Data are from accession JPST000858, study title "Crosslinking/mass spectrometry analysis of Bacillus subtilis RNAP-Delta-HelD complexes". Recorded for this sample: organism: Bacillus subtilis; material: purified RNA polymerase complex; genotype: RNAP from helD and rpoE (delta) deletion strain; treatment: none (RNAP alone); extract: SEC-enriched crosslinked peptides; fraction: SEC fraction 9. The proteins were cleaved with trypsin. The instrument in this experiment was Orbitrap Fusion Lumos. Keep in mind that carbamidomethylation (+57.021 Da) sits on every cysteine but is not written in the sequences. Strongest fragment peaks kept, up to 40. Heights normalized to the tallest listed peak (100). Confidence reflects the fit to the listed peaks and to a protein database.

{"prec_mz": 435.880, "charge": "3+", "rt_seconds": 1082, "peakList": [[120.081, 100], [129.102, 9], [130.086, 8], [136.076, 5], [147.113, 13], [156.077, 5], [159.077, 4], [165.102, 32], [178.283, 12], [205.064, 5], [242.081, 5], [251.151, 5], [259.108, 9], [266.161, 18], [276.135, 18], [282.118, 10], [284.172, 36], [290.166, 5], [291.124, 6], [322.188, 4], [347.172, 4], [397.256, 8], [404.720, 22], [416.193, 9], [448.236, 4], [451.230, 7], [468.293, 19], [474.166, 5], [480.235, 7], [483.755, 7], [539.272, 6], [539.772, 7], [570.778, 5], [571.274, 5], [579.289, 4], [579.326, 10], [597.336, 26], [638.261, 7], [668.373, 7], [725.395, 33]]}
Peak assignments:
- immonium F, 120.081
- y1-H2O+, 129.102
- y1-NH3+, 130.086
- y1+, 147.113
- int AS, 159.077
- int M(+15.99)G, 205.064
- int IH, 251.151
- b2-NH3+, 259.108
- y2-H2O+, 266.161
- b2+, 276.135
- y2+, 284.172
- y5-H2O++, 290.166
- int AIH, 322.188
- b3+, 347.172
- y3+, 397.256
- b4-H2O+, 416.193
- y9-CH4SO++, 448.236
- int EAIH, 451.230
- y4+, 468.293
- y9++, 480.235
- y11-H2O++, 570.778
- y11-NH3++, 571.274
- y5-H2O+, 579.326
- y5+, 597.336
- b6+, 638.261
- y6+, 668.373
- y7+, 725.395
Interpretation: FQASM(+15.99)GAEAIHK, 99%
PTMs: oxidation on M5
Molecular formula: C56H88N16O18S
Intensity explained: 75%
Bond coverage: 9 of 11